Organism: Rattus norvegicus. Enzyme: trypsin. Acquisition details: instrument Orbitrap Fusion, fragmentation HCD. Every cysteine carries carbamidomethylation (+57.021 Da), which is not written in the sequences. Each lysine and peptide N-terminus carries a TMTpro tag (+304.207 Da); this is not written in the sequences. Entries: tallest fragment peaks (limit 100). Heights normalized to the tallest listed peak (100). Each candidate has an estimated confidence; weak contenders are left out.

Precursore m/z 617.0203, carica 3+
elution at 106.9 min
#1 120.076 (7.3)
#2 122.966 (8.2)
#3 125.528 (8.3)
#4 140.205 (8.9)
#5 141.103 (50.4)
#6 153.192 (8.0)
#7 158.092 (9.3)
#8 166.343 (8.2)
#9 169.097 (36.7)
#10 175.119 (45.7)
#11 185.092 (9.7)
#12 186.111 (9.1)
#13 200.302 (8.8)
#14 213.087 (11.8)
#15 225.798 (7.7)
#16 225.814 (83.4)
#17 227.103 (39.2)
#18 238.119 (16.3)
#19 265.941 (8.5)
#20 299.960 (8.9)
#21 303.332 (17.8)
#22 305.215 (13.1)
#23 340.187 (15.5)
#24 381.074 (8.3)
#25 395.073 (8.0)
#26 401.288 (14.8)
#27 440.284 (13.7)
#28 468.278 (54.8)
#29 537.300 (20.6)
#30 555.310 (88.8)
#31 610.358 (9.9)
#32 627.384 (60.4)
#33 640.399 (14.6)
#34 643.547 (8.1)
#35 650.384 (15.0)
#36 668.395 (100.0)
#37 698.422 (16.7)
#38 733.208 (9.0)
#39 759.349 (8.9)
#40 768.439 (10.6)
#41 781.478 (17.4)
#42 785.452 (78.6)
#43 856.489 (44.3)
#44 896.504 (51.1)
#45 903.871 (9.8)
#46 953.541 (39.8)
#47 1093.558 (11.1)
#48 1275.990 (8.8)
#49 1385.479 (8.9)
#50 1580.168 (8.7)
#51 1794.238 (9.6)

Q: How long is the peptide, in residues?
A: It has 14 residues.

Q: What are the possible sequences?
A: {"YSLIDPASAPELLR": "confident"}

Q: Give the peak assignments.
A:
141.103: int PA-28
158.092: y1-17
169.097: int PA
175.119: y1
185.092: int DP-28
213.087: int DP
227.103: int PE
305.215: intact tag
340.187: int PEL
401.288: y3
440.284: a1
468.278: b1
537.300: b2-18
555.310: b2
610.358: y5-17
627.384: y5
640.399: a3
650.384: b3-18
668.395: b3
698.422: y6
781.478: b4
785.452: y7
856.489: y8
896.504: b5
953.541: y9

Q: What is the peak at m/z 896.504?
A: The signal at m/z 896.504 corresponds to b5, namely the first 5 residues (YSLID), charge 1+.